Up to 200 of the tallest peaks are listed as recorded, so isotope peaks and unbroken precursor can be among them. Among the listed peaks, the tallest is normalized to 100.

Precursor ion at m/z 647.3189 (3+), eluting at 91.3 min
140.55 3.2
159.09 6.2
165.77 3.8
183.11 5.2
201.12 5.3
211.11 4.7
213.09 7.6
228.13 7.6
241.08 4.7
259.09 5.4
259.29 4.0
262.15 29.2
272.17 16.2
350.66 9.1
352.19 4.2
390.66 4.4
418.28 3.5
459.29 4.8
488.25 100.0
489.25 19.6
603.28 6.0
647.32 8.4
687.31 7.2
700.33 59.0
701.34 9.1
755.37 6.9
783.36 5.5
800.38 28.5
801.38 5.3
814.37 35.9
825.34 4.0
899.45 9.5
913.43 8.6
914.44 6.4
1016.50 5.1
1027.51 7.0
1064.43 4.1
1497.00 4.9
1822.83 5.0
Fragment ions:
ion	m/z
Imm-W	159.09
PD internal	213.09
VQ internal	228.13
EE-H2O internal	241.08
EE internal	259.09
y2	262.15
a2	272.17
y6++	350.66
y4	488.25
y4 M+1	489.25
y5	603.28
prec+++	647.32
b5	687.31
y6	700.33
y6 M+1	701.34
b6	800.38
y7	814.37
b7	899.45
y8	913.43
y8 M+1	914.44
b8	1027.51
Leading candidate: WLEEELVQVNPDPESR
Probability: 99%
Also possible: n/a
Backbone bonds with an ion: 9 of 15 | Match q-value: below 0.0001 | Protein: Glutamate synthase [NADPH] large chain (gltA, P39812) | Location: 438-453 | Taxon: Bacillus subtilis | Neutral mass: 1938.935 Da

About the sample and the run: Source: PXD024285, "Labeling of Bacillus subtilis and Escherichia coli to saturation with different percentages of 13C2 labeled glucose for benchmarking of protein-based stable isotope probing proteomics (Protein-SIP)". Species listed for the study: Escherichia coli and Bacillus subtilis subsp. subtilis 6051-HGW. Conditions of this sample: strain: ATCC 6051; material: cells; medium: Bacillus minimal medium with glucose; treatment: glucose-2-13C labeling; dose: 0% 13C2 glucose (natural abundance). The digestion used trypsin. Instrument and fragmentation method: Q Exactive Plus, HCD.